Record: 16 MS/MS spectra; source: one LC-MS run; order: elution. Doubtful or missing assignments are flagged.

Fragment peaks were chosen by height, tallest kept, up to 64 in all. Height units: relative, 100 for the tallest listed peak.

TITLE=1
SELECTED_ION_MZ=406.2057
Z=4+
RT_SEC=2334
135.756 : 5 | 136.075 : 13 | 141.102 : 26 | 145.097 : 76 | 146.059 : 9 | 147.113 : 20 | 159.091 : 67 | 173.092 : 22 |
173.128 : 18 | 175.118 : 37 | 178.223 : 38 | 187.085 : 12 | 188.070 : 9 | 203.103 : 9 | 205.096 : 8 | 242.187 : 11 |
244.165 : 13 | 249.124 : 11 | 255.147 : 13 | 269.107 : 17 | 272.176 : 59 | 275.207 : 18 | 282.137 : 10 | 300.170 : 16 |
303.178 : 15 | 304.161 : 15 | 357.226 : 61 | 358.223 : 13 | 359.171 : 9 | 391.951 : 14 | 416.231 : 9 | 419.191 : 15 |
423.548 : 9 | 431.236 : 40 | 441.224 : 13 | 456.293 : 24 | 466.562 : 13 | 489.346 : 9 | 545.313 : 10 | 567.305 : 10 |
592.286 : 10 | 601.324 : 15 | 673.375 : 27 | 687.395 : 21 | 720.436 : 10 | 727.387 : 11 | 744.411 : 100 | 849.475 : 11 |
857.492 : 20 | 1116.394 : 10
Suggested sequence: DK(+114.04)MHFESGSTLKK [0.90]
Modified residues: a diglycine remnant of ubiquitin on K2; Formula: C69H112N20O23S; Protein: Ubiquitin carboxyl-terminal hydrolase isozyme L3 (UCHL3, P15374); Taxon: Homo sapiens
Peak identities:
y1: 147.113
y2: 275.207
y8: 849.475
y7: 720.436
y10++: 567.305
y4: 489.346
y8-H2O++: 416.231

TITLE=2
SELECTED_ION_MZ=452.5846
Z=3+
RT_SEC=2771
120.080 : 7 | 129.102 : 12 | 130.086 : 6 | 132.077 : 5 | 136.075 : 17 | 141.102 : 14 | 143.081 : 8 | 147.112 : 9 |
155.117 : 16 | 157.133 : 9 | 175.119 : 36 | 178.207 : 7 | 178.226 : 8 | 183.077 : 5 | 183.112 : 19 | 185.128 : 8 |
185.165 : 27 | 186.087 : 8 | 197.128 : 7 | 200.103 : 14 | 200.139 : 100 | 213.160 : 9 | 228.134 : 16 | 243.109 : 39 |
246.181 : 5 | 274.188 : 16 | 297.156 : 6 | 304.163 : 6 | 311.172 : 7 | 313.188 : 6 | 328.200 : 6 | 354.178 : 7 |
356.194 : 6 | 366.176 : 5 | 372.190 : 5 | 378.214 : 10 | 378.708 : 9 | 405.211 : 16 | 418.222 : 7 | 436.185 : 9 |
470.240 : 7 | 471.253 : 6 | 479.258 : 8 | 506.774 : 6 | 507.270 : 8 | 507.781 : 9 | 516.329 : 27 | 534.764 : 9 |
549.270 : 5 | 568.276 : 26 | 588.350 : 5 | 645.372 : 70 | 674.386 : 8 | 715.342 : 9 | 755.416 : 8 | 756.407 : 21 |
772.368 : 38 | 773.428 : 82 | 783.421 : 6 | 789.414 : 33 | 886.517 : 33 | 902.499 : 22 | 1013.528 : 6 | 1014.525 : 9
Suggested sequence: NIGGQIQEK(+114.04)VR [0.99]
Modified residues: a diglycine remnant of ubiquitin on K9; Formula: C56H98N20O19; Protein: Protein unc-45 homolog A (UNC45A, Q9H3U1); Taxon: Homo sapiens
Peak identities:
a2: 200.139
y5: 773.428
y4: 645.372
int GGQ: 243.109
y1: 175.119
y6: 886.517
y3: 516.329
y5-NH3: 756.407
b2: 228.134
y2: 274.188
y5-H2O++: 378.214
y5-NH3++: 378.708
y7++: 507.781
y5-H2O: 755.416
int GQ: 186.087
int EK(+114.04)-H2O: 354.178
b5: 470.240
int IGGQ: 356.194
int EK(+114.04): 372.190

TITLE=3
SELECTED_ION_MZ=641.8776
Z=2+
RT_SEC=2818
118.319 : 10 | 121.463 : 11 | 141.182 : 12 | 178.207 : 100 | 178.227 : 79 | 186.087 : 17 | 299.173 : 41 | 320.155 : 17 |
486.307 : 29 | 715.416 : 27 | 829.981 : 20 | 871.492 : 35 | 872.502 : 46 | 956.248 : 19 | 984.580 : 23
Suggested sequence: NALLGVTGAPK(+114.04)K [0.85]; alternatively other [0.15]
Modified residues: a diglycine remnant of ubiquitin on K11; Formula: C56H99N17O17; Protein: Deubiquitinating protein VCPIP1 (VCPIP1, Q96JH7); Taxon: Homo sapiens
Peak identities:
b3: 299.173
y8: 871.492
y3: 486.307
y6: 715.416
y9: 984.580
b2: 186.087

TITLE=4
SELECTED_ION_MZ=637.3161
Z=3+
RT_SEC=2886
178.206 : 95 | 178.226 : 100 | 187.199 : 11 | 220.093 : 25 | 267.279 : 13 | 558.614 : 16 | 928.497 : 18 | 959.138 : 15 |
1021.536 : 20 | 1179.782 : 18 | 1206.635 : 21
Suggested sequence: RLK(+114.04)SSTSFANIQENSN [0.60]; alternatively other [0.40]
Peak identities:
y2: 220.093
b10: 1206.635
b8: 1021.536

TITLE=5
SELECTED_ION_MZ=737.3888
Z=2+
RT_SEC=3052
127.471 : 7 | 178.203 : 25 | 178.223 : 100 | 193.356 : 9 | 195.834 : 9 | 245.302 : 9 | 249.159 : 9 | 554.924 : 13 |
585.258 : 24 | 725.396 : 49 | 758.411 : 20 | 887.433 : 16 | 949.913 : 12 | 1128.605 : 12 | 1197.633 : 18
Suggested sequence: YLETK(+114.04)PADLGPR [0.60]; alternatively other [0.40]
Peak identities:
y7: 725.396
y10: 1197.633
a2: 249.159

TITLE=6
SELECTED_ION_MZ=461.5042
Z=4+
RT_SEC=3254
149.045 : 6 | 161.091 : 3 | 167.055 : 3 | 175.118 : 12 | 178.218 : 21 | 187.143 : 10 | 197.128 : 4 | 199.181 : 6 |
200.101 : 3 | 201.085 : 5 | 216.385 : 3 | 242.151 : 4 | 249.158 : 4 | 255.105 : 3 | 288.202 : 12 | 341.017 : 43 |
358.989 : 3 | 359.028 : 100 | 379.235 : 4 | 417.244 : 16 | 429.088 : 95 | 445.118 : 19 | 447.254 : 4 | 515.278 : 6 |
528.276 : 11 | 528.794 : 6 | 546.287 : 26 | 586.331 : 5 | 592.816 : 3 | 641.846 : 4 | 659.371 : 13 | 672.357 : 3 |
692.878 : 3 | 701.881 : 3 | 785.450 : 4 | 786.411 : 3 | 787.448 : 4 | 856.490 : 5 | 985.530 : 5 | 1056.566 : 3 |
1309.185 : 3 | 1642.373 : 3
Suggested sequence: KAETK(+114.04)LAEAQIEELR [0.55]; alternatively K(+114.04)AETKLAEAQIEELR [0.45]
Protein: Diablo IAP-binding mitochondrial protein (DIABLO, Q9NR28); Taxon: Homo sapiens
Peak identities under the best match:
y4: 546.287
y3: 417.244
y5: 659.371
y2: 288.202
y1: 175.118
y4-H2O: 528.276
b7: 856.490
b8: 985.530
b6: 785.450
b10++: 592.816
b9: 1056.566

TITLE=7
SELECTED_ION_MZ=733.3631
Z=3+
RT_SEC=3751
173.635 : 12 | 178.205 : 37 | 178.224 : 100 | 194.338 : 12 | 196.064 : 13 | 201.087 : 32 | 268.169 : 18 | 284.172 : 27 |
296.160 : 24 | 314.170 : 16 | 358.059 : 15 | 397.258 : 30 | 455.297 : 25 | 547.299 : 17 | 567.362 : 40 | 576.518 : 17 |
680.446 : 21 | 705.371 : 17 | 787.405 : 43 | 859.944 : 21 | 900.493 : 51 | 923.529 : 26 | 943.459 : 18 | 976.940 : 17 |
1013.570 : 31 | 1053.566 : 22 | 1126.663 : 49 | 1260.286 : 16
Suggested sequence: EALEGK(+114.04)EGSMENEIAVLHK [0.90]
Modified residues: a diglycine remnant of ubiquitin on K6; Formula: C92H152N26O34S; Protein: Calcium/calmodulin-dependent protein kinase type 1 (CAMK1, Q14012); Taxon: Homo sapiens
Peak identities:
y5: 567.362
b2: 201.087
y3: 397.258
y2: 284.172
y8: 923.529
b3-H2O: 296.160
y6: 680.446
b3: 314.170

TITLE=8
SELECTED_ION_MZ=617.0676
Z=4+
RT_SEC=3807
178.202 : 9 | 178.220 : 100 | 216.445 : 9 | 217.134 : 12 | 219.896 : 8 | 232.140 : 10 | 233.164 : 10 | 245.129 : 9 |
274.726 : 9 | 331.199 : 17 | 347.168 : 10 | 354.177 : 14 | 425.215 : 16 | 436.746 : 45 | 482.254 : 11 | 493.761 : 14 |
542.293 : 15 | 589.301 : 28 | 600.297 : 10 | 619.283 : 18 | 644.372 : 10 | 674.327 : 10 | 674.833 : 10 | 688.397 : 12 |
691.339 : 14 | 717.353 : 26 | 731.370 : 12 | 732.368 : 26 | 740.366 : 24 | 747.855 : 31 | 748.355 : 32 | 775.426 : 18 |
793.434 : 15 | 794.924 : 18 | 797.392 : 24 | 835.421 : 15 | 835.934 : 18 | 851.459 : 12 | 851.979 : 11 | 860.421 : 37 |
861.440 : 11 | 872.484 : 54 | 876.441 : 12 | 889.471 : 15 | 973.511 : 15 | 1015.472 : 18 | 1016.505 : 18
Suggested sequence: K(+114.04)GFGDPFSGKDPFVPSSAAKPSK [0.90]
Modified residues: a diglycine remnant of ubiquitin on K1; Formula: C112H169N29O34; Protein: Epidermal growth factor receptor substrate 15-like 1 (EPS15L1, Q9UBC2); Taxon: Homo sapiens
Peak identities:
y9: 872.484
y9++: 436.746
b13++ 13C: 748.355
b13++: 747.855
b14++: 797.392
b5: 619.283
y8: 775.426
y3: 331.199
int PSSAAK: 542.293
y7: 688.397
b12++ 13C: 674.833
b12++: 674.327

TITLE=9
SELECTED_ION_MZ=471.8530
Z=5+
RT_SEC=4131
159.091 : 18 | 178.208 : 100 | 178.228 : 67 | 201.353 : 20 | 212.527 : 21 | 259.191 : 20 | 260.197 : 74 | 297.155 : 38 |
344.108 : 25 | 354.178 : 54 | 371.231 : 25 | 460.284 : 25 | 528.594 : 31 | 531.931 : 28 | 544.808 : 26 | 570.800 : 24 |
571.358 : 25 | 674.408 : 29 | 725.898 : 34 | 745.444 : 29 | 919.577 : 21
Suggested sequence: EK(+114.04)LC(+57.02)FLDKVEPHATIAEIK [0.90]
Modified residues: a diglycine remnant of ubiquitin on K2 and carbamidomethylation on C4; Formula: C105H171N27O32S; Protein: Very-long-chain enoyl-CoA reductase (TECR, Q9NZ01); Taxon: Homo sapiens
Peak identities:
y2: 260.197
b2-H2O: 354.178
y13++: 725.898
y6: 674.408
y7: 745.444
y3-H2O: 371.231

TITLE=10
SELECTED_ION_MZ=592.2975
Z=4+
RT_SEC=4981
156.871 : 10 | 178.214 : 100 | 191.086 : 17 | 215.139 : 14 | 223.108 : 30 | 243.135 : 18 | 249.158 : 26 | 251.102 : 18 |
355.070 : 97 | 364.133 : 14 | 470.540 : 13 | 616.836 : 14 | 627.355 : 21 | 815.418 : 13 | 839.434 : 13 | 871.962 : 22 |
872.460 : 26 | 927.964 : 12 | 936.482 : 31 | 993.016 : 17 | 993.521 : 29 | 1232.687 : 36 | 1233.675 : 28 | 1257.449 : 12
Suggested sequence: MSYLELMEHPFFTLHK(+114.04)TK [0.80]; alternatively MSYLELMEHPFFTLHKTK(+114.04) [0.10]
Protein: Dual specificity mitogen-activated protein kinase kinase 3 (MAP2K3, P46734); Taxon: Homo sapiens
Peak identities under the best match:
y9: 1232.687
y14++: 936.482
y15++ 13C: 993.521
y13++ 13C: 872.460
y13++: 871.962
y4: 627.355
a2: 191.086
y15++: 993.016
b3-H2O: 364.133
y12++: 815.418
y14-NH3++: 927.964

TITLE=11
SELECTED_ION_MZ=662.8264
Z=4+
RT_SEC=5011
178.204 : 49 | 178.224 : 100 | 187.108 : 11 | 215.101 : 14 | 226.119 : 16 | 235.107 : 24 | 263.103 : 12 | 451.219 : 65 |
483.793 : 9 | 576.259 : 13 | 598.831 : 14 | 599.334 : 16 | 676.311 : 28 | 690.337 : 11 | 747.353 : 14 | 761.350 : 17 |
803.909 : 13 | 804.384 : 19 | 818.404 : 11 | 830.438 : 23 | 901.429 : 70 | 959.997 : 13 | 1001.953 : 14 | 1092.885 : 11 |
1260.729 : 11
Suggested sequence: DFAK(+114.04)AVFSHC(+57.02)PFLLPQGEDVEK [0.60]; alternatively other [0.40]
Peak identities:
y8: 901.429
y8++: 451.219
y6: 676.311
a2: 235.107
y7: 804.384
b12++: 761.350
b2: 263.103

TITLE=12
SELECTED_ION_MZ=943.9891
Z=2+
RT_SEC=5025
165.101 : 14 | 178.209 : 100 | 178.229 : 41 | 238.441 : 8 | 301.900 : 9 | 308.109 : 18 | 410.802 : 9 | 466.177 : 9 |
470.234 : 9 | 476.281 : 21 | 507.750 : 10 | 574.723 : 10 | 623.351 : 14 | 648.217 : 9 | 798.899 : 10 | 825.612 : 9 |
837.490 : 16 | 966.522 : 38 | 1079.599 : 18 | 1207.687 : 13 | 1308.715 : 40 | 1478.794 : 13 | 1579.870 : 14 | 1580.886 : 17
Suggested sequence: FC(+57.02)TGLTQIETLFK(+114.04)SK [0.95]
Modified residues: carbamidomethylation on C2 and a diglycine remnant of ubiquitin on K13; Formula: C84H135N21O26S; Protein: Creatine kinase B-type (CKB, P12277); Taxon: Homo sapiens
Peak identities:
y10: 1308.715
y7: 966.522
y3: 476.281
y8: 1079.599
b2: 308.109
y13 13C: 1580.886
y6: 837.490
y4: 623.351
y13: 1579.870
y9: 1207.687
y12: 1478.794
b4: 466.177

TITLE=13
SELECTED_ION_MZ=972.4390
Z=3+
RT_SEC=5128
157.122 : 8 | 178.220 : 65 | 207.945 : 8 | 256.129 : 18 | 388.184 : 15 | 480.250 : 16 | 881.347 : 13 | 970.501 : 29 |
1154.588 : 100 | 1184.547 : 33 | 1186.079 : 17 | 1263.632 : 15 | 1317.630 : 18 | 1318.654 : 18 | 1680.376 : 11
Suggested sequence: SSVNC(+57.02)PFSSQDM(+15.99)K(+114.04)YPSPFFVFGEK [0.90]
Modified residues: carbamidomethylation on C5, oxidation on M12 and a diglycine remnant of ubiquitin on K13; Formula: C131H187N31O41S2; Protein: ATP-dependent RNA helicase A (DHX9, Q08211); Taxon: Homo sapiens
Peak identities:
y10: 1154.588
y19++: 1184.547
y8: 970.501
y11: 1317.630
b3-H2O: 256.129
y4: 480.250
b4: 388.184
b14++: 881.347

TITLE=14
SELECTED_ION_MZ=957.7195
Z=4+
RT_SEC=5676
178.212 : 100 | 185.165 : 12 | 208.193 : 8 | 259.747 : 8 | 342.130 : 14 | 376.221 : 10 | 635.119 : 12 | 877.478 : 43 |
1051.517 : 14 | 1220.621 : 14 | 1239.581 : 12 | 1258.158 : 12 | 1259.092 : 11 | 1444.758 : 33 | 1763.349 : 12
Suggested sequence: LVYVC(+57.02)DPVLGDKWDGEGSMYVPEDLLPVYK(+114.04)EK [0.55]; alternatively LVYVC(+57.02)DPVLGDKWDGEGSMYVPEDLLPVYKEK(+114.04) [0.05]; alternatively other [0.40]
Peak identities under the best match:
y6: 877.478
y11: 1444.758
int PED: 342.130
a2: 185.165
b3: 376.221

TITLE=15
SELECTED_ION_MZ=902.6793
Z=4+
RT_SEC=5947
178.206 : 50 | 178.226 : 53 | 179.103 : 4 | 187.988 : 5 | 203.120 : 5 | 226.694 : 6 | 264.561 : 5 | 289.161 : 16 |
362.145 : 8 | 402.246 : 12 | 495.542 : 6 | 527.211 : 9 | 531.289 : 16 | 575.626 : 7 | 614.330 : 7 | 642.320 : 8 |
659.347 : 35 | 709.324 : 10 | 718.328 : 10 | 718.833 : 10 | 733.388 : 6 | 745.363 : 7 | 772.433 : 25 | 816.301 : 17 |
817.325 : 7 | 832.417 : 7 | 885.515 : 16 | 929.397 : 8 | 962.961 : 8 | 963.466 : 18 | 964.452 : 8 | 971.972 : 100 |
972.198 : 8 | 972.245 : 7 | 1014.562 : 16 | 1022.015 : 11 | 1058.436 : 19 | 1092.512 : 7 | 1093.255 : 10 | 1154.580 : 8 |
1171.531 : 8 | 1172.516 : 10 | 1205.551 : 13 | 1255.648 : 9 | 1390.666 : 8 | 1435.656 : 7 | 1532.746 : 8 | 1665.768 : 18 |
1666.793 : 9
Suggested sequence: GNTK(+114.04)VMSEMLTEMVPGQEDSSDLELLQELNR [0.90]
Modified residues: a diglycine remnant of ubiquitin on K4; Formula: C148H247N41O57S3; Protein: TOM1-like protein 2 (TOM1L2, Q6ZVM7); Taxon: Homo sapiens
Peak identities:
y17++: 971.972
y5: 659.347
y6: 772.433
y17-NH3++: 963.466
b14: 1665.768
y8: 1014.562
y4: 531.289
y2: 289.161
y7: 885.515
b10: 1205.551
y3: 402.246
b12-H2O++: 709.324
b12++ 13C: 718.833
b12++: 718.328
int PGQED: 527.211
y5-NH3: 642.320
y17-H2O++: 962.961
b5: 614.330
b12: 1435.656
b6: 745.363

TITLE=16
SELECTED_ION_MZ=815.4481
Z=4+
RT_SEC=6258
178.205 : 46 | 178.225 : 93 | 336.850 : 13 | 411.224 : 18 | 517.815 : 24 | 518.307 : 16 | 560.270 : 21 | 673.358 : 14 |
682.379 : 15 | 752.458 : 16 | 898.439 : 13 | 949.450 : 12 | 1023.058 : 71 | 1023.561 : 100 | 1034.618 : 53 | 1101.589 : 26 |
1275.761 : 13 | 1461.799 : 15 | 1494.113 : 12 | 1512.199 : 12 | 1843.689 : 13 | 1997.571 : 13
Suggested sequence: ESLVLPIYEGIPVLNC(+57.02)WGALPLGGK(+114.04)ALHK [0.50]; alternatively ESLVLPIYEGIPVLNC(+57.02)WGALPLGGKALHK(+114.04) [0.05]; alternatively other [0.45]
Peak identities under the best match:
y18++ 13C: 1023.561
y18++: 1023.058
y9: 1034.618
b10: 1101.589
y9++: 517.815
b4-H2O: 411.224
b7: 752.458
y18+++: 682.379
int PIYEGI: 673.358
y12: 1275.761

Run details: The sample originates from Homo sapiens. Experimental condition: strain: HEK293T; material: cells; genotype: mysterin RING finger mutant (H4014N) overexpression; extract: K-ε-GG ubiquitin remnant peptide enrichment. The sample was digested using trypsin. The spectra come from Orbitrap Fusion Lumos, and fragmentation was by HCD.